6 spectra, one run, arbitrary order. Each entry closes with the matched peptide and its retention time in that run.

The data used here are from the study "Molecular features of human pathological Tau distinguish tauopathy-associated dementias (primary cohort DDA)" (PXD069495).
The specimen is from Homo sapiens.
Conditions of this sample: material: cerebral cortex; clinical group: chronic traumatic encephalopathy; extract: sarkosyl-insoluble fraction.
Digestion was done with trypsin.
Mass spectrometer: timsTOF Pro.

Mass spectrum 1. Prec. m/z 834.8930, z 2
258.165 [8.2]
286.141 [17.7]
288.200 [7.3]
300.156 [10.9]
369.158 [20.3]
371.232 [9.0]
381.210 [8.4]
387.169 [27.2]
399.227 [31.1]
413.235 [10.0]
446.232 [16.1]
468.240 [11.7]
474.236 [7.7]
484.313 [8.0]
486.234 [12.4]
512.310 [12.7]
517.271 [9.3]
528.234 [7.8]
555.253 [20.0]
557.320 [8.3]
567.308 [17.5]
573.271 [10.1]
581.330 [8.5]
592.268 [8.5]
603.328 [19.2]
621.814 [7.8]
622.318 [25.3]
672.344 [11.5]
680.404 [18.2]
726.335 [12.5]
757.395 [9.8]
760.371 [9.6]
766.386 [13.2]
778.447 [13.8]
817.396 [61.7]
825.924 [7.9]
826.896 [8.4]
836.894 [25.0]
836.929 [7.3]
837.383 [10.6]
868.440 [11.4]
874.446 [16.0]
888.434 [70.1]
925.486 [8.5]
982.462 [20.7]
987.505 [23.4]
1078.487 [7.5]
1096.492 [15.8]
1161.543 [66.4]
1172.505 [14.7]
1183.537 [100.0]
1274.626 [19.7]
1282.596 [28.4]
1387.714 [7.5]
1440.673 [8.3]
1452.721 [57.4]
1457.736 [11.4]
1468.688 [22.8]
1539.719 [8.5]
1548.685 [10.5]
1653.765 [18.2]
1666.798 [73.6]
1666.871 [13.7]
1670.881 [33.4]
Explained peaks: y9 = 1183.537, y3-18 = 399.227, y10 = 1282.596, b3 = 387.169, y11 = 1468.688, y7 = 982.462, b3-18 = 369.158, b5-18 = 555.253, y4 = 603.328, y8 = 1096.492, y5 = 766.386, y11-17(2+) = 726.335, b4 = 486.234, b5 = 573.271, y12 = 1539.719, y9(2+) = 592.268, y8-18 = 1078.487, y2 = 288.200
Putative IDs:
1. EAWVSNDTYWELR	secure
RT (min): 71.9

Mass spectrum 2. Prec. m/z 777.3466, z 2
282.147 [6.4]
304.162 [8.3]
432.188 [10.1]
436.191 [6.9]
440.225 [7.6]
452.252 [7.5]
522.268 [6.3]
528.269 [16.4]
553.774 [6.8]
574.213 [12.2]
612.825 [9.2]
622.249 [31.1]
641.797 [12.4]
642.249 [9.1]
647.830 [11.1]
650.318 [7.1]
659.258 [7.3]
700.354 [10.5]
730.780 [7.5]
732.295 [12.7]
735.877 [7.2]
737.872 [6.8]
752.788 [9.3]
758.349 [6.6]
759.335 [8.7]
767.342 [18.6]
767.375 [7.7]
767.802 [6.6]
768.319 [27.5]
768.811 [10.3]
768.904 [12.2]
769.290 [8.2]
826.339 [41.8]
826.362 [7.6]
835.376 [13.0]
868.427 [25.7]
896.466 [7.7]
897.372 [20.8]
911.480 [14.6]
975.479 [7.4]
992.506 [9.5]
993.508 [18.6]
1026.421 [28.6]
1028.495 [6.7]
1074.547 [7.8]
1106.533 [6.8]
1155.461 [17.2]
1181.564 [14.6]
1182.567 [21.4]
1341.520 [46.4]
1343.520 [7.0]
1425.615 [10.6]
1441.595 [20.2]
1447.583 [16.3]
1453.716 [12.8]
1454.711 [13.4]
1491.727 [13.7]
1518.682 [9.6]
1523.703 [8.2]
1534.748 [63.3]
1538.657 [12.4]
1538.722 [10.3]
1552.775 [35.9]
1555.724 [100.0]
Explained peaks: y12 = 1341.520, y7 = 826.339, y5 = 622.249, y9 = 1026.421, y8 = 897.372, b8-18 = 767.342, y10 = 1155.461, b5 = 528.269, y3 = 436.191
Putative IDs:
1. LVGEEEAGFGEC(+71.04)DK	secure
RT (min): 39.7

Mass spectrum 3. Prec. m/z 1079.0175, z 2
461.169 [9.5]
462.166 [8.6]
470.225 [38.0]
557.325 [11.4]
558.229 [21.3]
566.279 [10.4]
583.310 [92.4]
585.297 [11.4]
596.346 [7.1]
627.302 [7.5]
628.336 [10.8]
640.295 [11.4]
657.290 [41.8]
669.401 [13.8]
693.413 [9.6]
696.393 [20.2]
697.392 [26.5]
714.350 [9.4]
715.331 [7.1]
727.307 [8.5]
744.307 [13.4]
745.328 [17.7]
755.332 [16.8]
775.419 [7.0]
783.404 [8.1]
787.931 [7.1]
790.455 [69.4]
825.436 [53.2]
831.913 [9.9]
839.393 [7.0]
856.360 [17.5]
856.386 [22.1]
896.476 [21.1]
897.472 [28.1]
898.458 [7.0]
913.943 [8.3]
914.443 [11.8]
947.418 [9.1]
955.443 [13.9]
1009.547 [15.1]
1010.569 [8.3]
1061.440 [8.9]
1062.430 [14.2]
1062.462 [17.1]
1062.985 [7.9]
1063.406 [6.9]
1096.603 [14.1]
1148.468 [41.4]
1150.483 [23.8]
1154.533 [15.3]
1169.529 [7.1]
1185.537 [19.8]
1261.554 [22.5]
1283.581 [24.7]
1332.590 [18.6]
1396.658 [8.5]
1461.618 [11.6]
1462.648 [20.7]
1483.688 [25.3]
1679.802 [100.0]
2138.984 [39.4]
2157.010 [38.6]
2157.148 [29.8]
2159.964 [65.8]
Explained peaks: y16 = 1679.802, b6-17 = 657.290, y14 = 1483.688, y12 = 1283.581, b5-17 = 558.229, b11-17 = 1185.537, y8 = 856.360, y7 = 755.332, y11 = 1154.533, y9 = 955.443, b7-17 = 744.307, y17(2+)+i = 914.443, y6 = 640.295, y16-17(2+) = 831.913, b4-17 = 461.169, y13 = 1396.658, y17(2+) = 913.943
Putative IDs:
1. QDSFPVSLEQAVTDSAM(+15.99)TSK	secure
RT (min): 90.1

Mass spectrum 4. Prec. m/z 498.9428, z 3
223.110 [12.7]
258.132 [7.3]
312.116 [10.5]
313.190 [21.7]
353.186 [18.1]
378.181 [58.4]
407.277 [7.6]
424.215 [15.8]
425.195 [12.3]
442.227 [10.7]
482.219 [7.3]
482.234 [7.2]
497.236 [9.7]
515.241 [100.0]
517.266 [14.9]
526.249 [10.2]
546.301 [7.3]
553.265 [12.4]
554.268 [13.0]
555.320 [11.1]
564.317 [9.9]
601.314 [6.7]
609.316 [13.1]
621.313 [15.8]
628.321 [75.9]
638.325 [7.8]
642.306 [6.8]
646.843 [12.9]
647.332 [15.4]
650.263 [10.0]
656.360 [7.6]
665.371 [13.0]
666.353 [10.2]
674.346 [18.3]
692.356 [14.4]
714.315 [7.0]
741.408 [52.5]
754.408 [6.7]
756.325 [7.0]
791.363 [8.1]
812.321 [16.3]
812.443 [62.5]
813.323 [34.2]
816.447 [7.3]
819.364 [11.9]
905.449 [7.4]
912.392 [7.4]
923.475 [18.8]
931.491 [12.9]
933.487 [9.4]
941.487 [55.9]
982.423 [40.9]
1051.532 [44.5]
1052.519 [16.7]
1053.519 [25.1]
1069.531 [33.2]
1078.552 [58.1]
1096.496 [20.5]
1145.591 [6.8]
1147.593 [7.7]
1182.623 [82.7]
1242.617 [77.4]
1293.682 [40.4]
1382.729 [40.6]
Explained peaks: y4 = 515.241, y10 = 1182.623, y5 = 628.321, y7 = 812.443, y3 = 378.181, y8 = 941.487, y6 = 741.408, y9-18 = 1051.532, y9 = 1069.531, b3 = 313.190, y8-18 = 923.475, y9-17 = 1052.519, y11-17(2+) = 647.332, b6-18 = 665.371, y11-18(2+) = 646.843, internal-LHC(+71.04) = 425.195, internal-LQEA = 442.227, b6-17 = 666.353, internal-LHC(+71.04)G = 482.219, b7 = 754.408
Putative IDs:
1. IAQLQEALLHC(+71.04)GK	secure
RT (min): 47.9

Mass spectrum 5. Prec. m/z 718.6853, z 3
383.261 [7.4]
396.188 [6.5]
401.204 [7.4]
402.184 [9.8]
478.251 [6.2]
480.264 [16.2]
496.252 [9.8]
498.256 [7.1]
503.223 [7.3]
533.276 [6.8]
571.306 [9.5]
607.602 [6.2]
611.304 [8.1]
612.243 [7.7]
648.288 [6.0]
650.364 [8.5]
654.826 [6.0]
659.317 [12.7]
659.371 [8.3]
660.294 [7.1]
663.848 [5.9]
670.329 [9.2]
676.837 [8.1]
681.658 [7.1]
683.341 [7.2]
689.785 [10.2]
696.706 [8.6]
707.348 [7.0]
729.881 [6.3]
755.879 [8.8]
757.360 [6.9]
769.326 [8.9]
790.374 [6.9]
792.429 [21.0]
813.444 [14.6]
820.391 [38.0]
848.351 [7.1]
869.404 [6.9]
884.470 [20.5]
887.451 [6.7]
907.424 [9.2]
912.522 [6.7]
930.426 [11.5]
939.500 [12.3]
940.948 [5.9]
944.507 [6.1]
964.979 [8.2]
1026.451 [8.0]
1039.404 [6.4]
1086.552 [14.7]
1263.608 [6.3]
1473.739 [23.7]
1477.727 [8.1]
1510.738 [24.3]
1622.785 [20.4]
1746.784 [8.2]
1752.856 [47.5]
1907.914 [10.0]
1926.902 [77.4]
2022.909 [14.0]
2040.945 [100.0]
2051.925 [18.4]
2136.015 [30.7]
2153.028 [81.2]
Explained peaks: y17 = 2040.945, y16 = 1926.902, y15 = 1752.856, y14(2+) = 820.391, y13 = 1510.738, y7 = 792.429, y9 = 1086.552, y17-18 = 2022.909, y8 = 939.500, b3 = 402.184, y13(2+) = 755.879, y11(2+) = 676.837, internal-LEGT = 401.204
Putative IDs:
1. INC(+71.04)LEGTHEFFEAIGFQK	secure
RT (min): 81.5

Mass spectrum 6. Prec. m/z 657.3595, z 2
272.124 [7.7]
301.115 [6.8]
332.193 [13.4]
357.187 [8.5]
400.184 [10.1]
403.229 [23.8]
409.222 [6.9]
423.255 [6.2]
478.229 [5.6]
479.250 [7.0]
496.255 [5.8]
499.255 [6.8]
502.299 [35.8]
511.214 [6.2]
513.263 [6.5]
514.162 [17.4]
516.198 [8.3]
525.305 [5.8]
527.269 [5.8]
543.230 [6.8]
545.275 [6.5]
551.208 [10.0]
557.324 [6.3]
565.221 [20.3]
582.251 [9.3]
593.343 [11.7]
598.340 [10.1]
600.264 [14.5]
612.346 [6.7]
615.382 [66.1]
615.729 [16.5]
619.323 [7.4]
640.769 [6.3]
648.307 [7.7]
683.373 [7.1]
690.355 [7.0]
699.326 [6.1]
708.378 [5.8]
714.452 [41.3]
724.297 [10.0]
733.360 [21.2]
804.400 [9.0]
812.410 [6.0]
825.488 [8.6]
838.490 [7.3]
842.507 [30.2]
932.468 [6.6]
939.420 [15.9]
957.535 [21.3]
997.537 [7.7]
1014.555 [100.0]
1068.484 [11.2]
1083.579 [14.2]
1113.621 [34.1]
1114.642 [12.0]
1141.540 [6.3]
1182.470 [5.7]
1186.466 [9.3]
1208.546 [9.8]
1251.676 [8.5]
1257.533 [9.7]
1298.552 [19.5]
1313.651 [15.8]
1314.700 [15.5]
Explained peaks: y10 = 1014.555, y6 = 615.382, y7 = 714.452, y5 = 502.299, y11 = 1113.621, y8 = 842.507, y4 = 403.229, y9 = 957.535, b6 = 600.264, y3 = 332.193, internal-VGDQ = 400.184, b6-18 = 582.251, y8-17 = 825.488, internal-VGD = 272.124, y10-17 = 997.537, internal-GDQ = 301.115, y11(2+) = 557.324, b7 = 699.326, b8 = 812.410
Putative IDs:
1. AEVGDQVLVAGQK	secure
RT (min): 36.2